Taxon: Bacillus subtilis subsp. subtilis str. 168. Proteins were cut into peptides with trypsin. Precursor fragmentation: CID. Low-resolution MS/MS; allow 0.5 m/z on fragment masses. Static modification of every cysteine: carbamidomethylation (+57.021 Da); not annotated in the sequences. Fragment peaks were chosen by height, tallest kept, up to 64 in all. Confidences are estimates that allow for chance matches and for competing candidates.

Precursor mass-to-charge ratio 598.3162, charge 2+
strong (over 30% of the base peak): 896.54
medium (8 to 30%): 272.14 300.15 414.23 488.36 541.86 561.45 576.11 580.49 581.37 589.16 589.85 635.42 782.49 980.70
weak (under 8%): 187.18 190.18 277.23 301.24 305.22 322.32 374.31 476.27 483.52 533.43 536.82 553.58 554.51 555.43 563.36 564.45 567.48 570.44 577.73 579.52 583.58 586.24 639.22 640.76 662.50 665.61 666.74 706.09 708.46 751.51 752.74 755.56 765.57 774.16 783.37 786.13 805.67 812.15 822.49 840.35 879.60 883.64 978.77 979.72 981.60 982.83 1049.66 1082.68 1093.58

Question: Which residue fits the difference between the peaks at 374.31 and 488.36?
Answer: Taking the difference yields 114.05, in agreement with asparagine (N), residue mass 114.04.

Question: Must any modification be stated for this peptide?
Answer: No, none.

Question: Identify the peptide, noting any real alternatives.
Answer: IWNFFNNLK
How sure: confident, 99%

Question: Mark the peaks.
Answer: a(2) = 272.14, b(2) = 300.15, y(3) = 374.31, b(3) = 414.23, y(4) = 488.36, y(8)(2+) = 541.86, b(4) = 561.45, prec-H2O(2+) = 589.16, y(5) = 635.42, b(5) = 708.46, y(6) = 782.49, y(6)+i = 783.37, b(6) = 822.49, y(7)-NH3 = 879.60, y(7) = 896.54, b(8) = 1049.66, y(8) = 1082.68

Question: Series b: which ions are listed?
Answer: b2, b3, b4, b5, b6 and b8.

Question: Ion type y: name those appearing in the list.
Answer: y3, y4, y5, y6, y7 and y8.